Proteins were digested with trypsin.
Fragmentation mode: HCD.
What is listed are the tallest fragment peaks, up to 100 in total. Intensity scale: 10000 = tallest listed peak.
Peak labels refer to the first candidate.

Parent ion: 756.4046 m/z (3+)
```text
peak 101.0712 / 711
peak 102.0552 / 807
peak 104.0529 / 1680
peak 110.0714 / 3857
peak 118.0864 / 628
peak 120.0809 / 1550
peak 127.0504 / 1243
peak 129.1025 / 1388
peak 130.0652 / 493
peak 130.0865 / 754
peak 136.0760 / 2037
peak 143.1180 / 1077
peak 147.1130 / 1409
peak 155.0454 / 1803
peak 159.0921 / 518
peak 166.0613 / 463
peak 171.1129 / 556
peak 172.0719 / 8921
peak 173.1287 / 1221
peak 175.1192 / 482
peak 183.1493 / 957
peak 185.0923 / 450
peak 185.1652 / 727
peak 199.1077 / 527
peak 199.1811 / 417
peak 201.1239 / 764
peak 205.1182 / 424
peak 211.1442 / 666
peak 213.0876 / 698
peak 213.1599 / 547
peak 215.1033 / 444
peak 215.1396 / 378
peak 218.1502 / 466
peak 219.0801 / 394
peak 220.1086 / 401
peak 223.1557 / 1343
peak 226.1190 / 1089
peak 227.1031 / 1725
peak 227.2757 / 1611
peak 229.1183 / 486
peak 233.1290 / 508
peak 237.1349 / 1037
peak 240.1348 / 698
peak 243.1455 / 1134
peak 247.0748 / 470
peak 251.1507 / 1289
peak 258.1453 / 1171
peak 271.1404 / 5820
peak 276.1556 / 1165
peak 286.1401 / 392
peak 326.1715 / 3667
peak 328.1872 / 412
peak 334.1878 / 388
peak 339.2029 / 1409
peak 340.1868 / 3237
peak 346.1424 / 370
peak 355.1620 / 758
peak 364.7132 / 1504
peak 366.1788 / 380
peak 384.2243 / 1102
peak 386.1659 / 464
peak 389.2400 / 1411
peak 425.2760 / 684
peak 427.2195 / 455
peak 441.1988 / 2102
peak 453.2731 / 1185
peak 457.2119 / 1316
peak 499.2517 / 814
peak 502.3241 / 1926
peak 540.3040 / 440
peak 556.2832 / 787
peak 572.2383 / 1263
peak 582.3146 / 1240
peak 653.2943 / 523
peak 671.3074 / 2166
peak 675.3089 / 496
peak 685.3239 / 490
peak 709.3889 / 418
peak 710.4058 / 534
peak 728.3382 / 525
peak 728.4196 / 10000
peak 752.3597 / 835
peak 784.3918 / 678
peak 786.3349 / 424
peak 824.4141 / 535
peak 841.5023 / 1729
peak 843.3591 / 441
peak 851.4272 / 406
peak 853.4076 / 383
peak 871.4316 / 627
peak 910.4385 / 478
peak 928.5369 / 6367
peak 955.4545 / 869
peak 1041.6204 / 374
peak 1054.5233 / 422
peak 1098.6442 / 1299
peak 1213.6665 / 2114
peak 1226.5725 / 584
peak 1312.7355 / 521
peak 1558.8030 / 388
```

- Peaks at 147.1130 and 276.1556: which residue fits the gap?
  The step is 129.0426; glutamate (E) has residue mass 129.0426 and matches it.

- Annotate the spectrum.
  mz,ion
147.1130,y1
276.1556,y2
389.2400,y3
502.3241,y4
728.4196,y6
364.7132,y6²⁺
841.5023,y7
928.5369,y8
1041.6204,y9
1098.6442,y10
1213.6665,y11
1312.7355,y12
1558.8030,y14
172.0719,b2
271.1404,b3
384.2243,b4
499.2517,b5
709.3889,b7
824.4141,b8
955.4545,b9
1054.5233,b10
1226.5725,b12
129.1025,y1-H2O
130.0865,y1-NH3
258.1453,y2-H2O
710.4058,y6-H2O
155.0454,b2-NH3
243.1455,a3
143.1180,int GI-CO
171.1129,int GI
173.1287,int IS-CO
183.1493,int PL-CO
185.0923,int DP-CO
185.1652,int VI-CO
199.1077,int PE-CO
201.1239,int IS
211.1442,int PL
213.0876,int DP
213.1599,int VI
215.1033,int VD
219.0801,int DM-CO
227.1031,int PE
229.1183,int ID
247.0748,int DM
286.1401,int DGI
326.1715,int IDP
328.1872,int VID
340.1868,int LPE
346.1424,int DMV
427.2195,int SLPE
441.1988,int DPLD
453.2731,int LPEL
457.2119,int PLDM
556.2832,int PLDMV
582.3146,int PELLE
671.3074,int PLDMVD
102.0552,E immonium
104.0529,M immonium

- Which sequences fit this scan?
    GNVIDPLDMVDGISLPELLEK | 99%

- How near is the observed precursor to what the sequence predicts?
  The deviation from the calculated m/z of 756.3995 is +6.8 ppm.

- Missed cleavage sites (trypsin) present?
  None were missed.